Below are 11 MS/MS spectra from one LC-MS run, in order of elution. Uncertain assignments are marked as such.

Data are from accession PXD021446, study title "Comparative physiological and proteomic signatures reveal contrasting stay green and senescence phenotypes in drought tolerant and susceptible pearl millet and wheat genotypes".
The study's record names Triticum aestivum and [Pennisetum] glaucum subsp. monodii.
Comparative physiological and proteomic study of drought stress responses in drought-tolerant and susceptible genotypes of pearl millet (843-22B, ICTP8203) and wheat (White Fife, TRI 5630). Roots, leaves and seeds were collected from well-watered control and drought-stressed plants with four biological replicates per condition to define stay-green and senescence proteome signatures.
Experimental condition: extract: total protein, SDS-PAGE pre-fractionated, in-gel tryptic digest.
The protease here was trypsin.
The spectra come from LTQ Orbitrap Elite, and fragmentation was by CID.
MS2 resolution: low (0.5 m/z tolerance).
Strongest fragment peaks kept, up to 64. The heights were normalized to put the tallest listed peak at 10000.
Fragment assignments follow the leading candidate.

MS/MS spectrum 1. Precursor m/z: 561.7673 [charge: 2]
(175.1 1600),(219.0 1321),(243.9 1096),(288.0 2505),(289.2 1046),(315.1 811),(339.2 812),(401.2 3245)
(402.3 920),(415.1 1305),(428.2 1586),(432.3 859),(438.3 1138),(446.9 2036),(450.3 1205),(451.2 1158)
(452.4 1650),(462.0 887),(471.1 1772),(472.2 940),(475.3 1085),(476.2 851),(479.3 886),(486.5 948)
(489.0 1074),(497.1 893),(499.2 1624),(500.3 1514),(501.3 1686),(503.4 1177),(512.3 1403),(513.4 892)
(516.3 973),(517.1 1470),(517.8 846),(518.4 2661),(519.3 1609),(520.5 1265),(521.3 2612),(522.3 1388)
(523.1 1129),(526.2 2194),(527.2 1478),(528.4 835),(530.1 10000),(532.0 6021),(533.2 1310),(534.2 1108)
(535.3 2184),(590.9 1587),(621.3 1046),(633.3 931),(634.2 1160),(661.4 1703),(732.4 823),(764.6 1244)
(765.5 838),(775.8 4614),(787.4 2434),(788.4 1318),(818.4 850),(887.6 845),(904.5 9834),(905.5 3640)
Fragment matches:
mz,ion
175.1,y1
219.0,b2
288.0,y2
401.2,y3
402.3,y3 isotope
462.0,b4
532.0,y4
533.2,y4 isotope
661.4,y5
904.5,y7
905.5,y7 isotope
Best hit: AM[Oxidation]ENEMLLR
Confidence: very strong
Modified residues: oxidation on M2; Molecular formula: C45H79N13O16S2; Calculated mass: 1121.5209 Da; Precursor error: -0.8 ppm; Share of listed intensity explained: 29%; Order not fixed by the main ion series: A1-M2, E3-N4

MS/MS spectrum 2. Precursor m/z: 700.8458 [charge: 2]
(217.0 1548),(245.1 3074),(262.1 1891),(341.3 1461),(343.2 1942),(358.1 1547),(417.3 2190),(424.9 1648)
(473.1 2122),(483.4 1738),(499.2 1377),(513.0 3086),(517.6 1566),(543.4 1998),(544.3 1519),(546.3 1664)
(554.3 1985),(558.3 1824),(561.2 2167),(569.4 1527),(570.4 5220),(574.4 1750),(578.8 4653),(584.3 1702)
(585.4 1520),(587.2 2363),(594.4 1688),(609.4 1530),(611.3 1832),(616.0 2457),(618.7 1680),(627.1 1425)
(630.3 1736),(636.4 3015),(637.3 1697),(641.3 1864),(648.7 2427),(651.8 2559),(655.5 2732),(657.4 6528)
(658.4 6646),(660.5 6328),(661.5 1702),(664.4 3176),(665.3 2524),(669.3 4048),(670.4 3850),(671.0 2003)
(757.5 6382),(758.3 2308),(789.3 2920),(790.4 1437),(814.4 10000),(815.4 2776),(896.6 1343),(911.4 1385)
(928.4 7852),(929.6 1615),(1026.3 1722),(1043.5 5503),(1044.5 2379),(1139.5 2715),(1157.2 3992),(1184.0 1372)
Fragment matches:
mz,ion
217.0,a2
245.1,b2
358.1,b3
417.3,y4
473.1,b4
546.3,y5
569.4,b5-H2O
578.8,y11++
587.2,b5
660.5,y6
661.5,y6 isotope
757.5,y7
758.3,y7 isotope
814.4,y8
815.4,y8 isotope
911.4,y9-NH3
928.4,y9
1043.5,y10
1044.5,y10 isotope
Best hit: MLLDNGPNEAQAK
Confidence: very strong
Modified residues: none; Molecular formula: C58H97N17O21S; Calculated mass: 1399.6766 Da; Precursor error: +0.3 ppm; Share of listed intensity explained: 39%; Order not fixed by the main ion series: M1-L2, A10-K13

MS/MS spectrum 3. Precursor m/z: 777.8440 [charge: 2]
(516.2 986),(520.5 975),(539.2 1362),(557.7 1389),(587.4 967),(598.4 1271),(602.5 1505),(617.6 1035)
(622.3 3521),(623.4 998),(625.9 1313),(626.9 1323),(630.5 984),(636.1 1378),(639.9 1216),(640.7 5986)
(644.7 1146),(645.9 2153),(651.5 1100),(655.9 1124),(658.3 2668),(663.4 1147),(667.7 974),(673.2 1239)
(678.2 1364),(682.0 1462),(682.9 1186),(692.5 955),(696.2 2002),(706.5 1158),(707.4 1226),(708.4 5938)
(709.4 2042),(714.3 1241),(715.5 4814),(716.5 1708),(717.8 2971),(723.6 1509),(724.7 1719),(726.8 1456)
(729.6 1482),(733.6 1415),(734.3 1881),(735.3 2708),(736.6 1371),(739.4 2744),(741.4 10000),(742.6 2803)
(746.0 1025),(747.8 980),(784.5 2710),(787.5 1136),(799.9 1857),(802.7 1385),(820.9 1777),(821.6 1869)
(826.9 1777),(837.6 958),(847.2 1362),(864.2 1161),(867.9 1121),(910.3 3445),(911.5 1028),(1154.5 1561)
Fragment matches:
mz,ion
516.2,b5
520.5,y9++
651.5,y5
708.4,y6
709.4,y6 isotope
910.3,y8
911.5,y8 isotope
1154.5,y10
Best hit: ISAEDEMAGM[Oxidation]DLTR
Confidence: strong
Modified residues: oxidation on M10; Molecular formula: C61H103N17O26S2; Calculated mass: 1553.6702 Da; Precursor error: +2.1 ppm; Share of listed intensity explained: 14%; Order not fixed by the main ion series: I1-E4, M7-A8, M10-R14

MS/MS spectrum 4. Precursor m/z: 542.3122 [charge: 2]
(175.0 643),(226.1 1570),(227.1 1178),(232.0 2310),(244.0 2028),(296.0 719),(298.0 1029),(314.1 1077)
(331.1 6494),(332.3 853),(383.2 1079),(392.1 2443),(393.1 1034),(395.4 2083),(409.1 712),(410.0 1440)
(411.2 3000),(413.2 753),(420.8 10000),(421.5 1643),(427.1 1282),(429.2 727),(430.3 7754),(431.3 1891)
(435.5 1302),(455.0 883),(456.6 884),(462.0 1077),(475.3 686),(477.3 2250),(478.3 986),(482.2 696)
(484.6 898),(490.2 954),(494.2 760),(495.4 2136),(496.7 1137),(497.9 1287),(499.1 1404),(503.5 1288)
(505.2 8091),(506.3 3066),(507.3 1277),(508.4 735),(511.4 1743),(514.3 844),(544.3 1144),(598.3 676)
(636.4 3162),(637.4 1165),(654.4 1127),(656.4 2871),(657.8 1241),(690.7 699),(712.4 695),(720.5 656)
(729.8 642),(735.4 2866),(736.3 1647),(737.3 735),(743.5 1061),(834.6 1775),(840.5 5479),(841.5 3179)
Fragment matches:
mz,ion
175.0,y1
226.1,b2-H2O
232.0,y2
244.0,b2
331.1,y3
410.0,b4-H2O
413.2,y4-NH3
420.8,y8++
430.3,y4
431.3,y4 isotope
636.4,b6-H2O
637.4,b6-H2O isotope
654.4,b6
656.4,y6
735.4,b7-H2O
743.5,y7
840.5,y8
841.5,y8 isotope
Best hit: ENPSILVVGR
Confidence: very strong
Modified residues: none; Molecular formula: C47H82N14O15; Calculated mass: 1082.6084 Da; Precursor error: +1.3 ppm; Share of listed intensity explained: 47%; Order not fixed by the main ion series: E1-N2

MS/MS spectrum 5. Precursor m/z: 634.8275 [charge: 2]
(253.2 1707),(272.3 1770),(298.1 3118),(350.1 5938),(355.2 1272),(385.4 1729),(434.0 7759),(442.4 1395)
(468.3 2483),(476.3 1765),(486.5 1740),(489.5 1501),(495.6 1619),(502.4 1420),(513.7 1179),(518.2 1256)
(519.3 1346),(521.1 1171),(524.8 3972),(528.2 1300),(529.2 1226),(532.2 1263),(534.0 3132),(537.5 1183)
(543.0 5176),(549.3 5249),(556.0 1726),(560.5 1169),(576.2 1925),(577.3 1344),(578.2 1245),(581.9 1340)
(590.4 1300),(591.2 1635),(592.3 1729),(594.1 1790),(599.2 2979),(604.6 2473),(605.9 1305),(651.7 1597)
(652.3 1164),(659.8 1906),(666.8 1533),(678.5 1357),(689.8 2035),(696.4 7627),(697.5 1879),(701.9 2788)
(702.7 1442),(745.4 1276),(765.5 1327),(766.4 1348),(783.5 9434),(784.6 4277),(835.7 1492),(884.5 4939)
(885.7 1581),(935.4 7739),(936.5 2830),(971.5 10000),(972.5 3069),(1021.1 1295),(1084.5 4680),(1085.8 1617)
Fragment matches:
mz,ion
298.1,b3
468.3,b5-H2O
543.0,y10++
549.3,y5
696.4,y6
697.5,y6 isotope
783.5,y7
784.6,y7 isotope
884.5,y8
971.5,y9
972.5,y9 isotope
1084.5,y10
Best hit: ALLSTSFDSTAR
Confidence: very strong
Modified residues: none; Molecular formula: C54H89N15O20; Calculated mass: 1267.6408 Da; Precursor error: -0.3 ppm; Share of listed intensity explained: 38%; Order not fixed by the main ion series: A1-L2, D8-R12

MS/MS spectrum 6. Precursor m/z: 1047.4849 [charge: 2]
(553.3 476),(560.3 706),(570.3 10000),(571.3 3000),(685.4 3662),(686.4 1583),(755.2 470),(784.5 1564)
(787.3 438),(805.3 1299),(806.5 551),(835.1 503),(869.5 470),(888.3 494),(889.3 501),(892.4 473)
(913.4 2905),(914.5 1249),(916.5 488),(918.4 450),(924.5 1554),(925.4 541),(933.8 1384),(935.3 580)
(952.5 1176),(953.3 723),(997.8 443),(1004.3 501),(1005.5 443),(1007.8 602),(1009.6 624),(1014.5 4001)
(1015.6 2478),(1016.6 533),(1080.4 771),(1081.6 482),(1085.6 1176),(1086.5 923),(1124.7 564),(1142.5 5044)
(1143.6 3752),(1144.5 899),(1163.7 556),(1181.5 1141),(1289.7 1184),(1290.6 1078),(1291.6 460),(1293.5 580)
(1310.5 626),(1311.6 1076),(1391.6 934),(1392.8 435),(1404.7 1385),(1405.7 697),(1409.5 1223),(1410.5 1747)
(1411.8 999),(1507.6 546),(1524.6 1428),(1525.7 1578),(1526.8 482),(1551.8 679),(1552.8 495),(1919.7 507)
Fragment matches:
mz,ion
553.3,y5-NH3
570.3,y5
571.3,y5 isotope
685.4,y6
686.4,y6 isotope
784.5,y7
787.3,b6-H2O
805.3,b6
869.5,y15++
913.4,y8
914.5,y8 isotope
924.5,y16-H2O++ or a7
933.8,y16++
935.3,b7-NH3
952.5,b7
953.3,b7 isotope
1014.5,y9
1015.6,y9 isotope
1080.4,b9
1081.6,b9 isotope
1085.6,y10
1086.5,y10 isotope
1124.7,y11-H2O
1142.5,y11
1143.6,y11 isotope
1181.5,b10
1289.7,y12
1290.6,y12 isotope
1293.5,b11-NH3
1310.5,b11
1391.6,b12-H2O
1392.8,b12-H2O isotope
1404.7,y13
1405.7,y13 isotope
1409.5,b12
1507.6,b13-NH3
1524.6,b13
1525.7,b13 isotope
1551.8,y14
1552.8,y14 isotope
1919.7,b17
Best hit: VEQWM[Oxidation]DFGATEVDPNIAR
Confidence: very strong
Modified residues: oxidation on M5; Molecular formula: C91H136N24O31S; Calculated mass: 2092.9524 Da; Precursor error: +1.4 ppm; Share of listed intensity explained: 82%; Order not fixed by the main ion series: V1-E2, P14-A17

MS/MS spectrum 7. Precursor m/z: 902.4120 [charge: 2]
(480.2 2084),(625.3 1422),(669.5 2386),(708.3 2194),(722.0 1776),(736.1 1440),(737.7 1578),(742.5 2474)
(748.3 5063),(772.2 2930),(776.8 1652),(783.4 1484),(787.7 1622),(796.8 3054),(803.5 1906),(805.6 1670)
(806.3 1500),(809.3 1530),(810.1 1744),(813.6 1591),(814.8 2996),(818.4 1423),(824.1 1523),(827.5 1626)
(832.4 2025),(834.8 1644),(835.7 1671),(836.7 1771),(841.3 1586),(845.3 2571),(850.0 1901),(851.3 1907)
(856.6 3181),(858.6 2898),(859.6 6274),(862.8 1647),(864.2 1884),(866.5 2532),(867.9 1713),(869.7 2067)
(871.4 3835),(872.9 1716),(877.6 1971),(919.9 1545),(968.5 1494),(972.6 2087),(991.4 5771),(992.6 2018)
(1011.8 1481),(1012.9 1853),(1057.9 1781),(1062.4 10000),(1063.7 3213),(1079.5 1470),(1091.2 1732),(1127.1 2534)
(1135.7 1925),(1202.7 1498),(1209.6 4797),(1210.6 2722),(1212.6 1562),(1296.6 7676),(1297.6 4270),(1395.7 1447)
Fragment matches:
mz,ion
480.2,a5
742.5,b7
748.3,y8
991.4,y10
992.6,y10 isotope
1062.4,y11
1209.6,y12
1210.6,y12 isotope
1296.6,y13
1297.6,y13 isotope
1395.7,y14
Best hit: GFGFVSFANEADADSAAK
Confidence: very strong
Modified residues: none; Molecular formula: C80H114N20O28; Calculated mass: 1802.8111 Da; Precursor error: -0.9 ppm; Share of listed intensity explained: 31%; Source protein: RRM domain-containing protein (LOC123063065, A0A3B6EN15); Order not fixed by the main ion series: G1-F4, N9-E10, A11-K18

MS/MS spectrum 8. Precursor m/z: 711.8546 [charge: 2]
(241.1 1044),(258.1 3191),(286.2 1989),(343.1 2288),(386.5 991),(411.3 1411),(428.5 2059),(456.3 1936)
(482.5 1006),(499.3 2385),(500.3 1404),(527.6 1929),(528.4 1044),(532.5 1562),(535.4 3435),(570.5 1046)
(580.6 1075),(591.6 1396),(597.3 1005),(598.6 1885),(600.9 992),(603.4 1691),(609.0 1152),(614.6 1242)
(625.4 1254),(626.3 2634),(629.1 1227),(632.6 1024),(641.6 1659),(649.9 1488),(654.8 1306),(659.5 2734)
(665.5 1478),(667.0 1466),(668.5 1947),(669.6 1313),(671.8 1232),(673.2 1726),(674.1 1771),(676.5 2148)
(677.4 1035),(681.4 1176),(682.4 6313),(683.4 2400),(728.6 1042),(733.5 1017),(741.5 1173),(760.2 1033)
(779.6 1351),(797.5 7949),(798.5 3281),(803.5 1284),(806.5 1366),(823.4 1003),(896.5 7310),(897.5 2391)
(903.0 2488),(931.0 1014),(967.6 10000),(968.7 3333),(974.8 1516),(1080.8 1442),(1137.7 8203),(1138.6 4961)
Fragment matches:
mz,ion
258.1,a2
286.2,b2
343.1,b3
456.3,b4
499.3,a5
535.4,y5
626.3,b6
682.4,y6
683.4,y6 isotope
741.5,b7
797.5,y7
798.5,y7 isotope
896.5,y8
897.5,y8 isotope
967.6,y9
968.7,y9 isotope
1080.8,y10
1137.7,y11
1138.6,y11 isotope
Best hit: WVGLAVDFSEGSR
Confidence: very strong
Modified residues: none; Molecular formula: C64H95N17O20; Calculated mass: 1421.6939 Da; Precursor error: +0.5 ppm; Share of listed intensity explained: 55%; Order not fixed by the main ion series: W1-V2, S9-R13

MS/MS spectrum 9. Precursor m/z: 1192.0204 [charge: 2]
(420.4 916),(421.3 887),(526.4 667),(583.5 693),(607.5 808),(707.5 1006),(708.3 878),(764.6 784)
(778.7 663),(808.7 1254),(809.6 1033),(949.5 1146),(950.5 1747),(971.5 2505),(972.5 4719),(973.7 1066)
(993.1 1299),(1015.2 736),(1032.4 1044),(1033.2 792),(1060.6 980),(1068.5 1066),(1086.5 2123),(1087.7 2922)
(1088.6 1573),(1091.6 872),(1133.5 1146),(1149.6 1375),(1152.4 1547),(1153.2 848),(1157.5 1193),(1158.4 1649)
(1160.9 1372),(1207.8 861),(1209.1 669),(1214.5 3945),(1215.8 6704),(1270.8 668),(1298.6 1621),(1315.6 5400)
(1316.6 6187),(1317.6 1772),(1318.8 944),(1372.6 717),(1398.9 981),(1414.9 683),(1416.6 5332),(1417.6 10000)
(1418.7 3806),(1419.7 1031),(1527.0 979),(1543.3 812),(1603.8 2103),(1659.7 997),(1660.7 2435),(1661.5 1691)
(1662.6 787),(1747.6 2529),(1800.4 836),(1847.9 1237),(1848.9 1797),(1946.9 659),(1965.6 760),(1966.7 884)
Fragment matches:
mz,ion
420.4,y4
707.5,y6
949.5,b9-H2O
971.5,y8
1068.5,b10
1086.5,y9
1157.5,y10
1214.5,y11
1298.6,y12-NH3
1315.6,y12
1416.6,y13
1659.7,y15
1847.9,y17
Best hit: YTVGDTSGWTTGADYTTWASDK
Confidence: very strong
Modified residues: none; Molecular formula: C105H147N25O39; Calculated mass: 2382.0288 Da; Precursor error: -1.1 ppm; Share of listed intensity explained: 25%; Order not fixed by the main ion series: Y1-D5, T6-S7, G8-W9, Y15-T16, T17-W18, A19-K22

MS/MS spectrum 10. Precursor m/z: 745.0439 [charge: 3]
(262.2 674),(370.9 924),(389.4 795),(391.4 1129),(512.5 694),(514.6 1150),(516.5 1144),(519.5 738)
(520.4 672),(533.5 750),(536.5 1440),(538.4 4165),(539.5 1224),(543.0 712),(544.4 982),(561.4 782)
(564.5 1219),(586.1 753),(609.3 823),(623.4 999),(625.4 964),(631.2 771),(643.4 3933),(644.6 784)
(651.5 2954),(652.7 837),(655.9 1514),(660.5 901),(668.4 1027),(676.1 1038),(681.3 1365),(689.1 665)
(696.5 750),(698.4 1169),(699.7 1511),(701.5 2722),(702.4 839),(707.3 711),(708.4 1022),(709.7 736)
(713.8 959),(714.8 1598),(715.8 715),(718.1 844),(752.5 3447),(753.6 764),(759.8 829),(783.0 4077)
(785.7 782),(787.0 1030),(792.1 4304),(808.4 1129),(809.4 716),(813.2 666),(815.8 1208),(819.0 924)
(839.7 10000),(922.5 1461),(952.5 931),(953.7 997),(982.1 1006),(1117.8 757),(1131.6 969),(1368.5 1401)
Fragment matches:
mz,ion
262.2,y2
391.4,y3
519.5,y9++
538.4,y4
539.5,y4 isotope
544.4,b5
625.4,b6-H2O
643.4,b6
651.5,y5
652.7,y5 isotope
676.1,b13-H2O++
689.1,y12-H2O++
752.5,y6
753.6,y6 isotope
783.0,b15-H2O++
787.0,y14-H2O++
792.1,b15++
839.7,b8 or b16-H2O++
952.5,b9
Best hit: NPFGQVPVLEDGDLTLFESR
Confidence: moderate
Alternatives: NPFGQVPVLEDGDLTIFESR (very weak)

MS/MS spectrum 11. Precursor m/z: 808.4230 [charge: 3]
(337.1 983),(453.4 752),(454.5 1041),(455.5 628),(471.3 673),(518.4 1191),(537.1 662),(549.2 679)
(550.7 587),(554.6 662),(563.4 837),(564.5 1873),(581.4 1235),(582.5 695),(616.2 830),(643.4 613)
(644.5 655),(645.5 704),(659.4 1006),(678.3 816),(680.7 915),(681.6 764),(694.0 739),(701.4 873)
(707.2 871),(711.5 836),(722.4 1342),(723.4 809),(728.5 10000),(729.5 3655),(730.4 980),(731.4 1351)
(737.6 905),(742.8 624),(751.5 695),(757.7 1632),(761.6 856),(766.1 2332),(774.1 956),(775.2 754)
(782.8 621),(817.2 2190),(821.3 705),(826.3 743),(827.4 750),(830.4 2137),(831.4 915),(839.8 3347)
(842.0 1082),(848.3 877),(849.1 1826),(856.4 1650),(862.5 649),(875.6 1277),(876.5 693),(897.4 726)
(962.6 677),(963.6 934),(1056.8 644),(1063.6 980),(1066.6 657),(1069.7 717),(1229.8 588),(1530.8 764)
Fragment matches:
mz,ion
518.4,y4
680.7,b15++
701.4,b8
711.5,y6-NH3
722.4,b16-H2O++
728.5,y6
729.5,y6 isotope
731.4,b16++
766.1,b17-H2O++
839.8,b18-H2O++
848.3,b18++
875.6,y7
876.5,y7 isotope
962.6,y8
1063.6,y9
1069.7,y21++
1229.8,b14-H2O
1530.8,b17-H2O
Best hit: DGISGGTIIDSGSSITSFPLPVFR
Confidence: strong
Modified residues: none; Molecular formula: C108H171N27O36; Calculated mass: 2422.2380 Da; Precursor error: +3.8 ppm; Share of listed intensity explained: 43%; Source protein: Peptidase A1 domain-containing protein (LOC123093674, A0A3B6IZ14); Order not fixed by the main ion series: D1-I3, S4-I8, I9-I15, P19-L20, P21-R24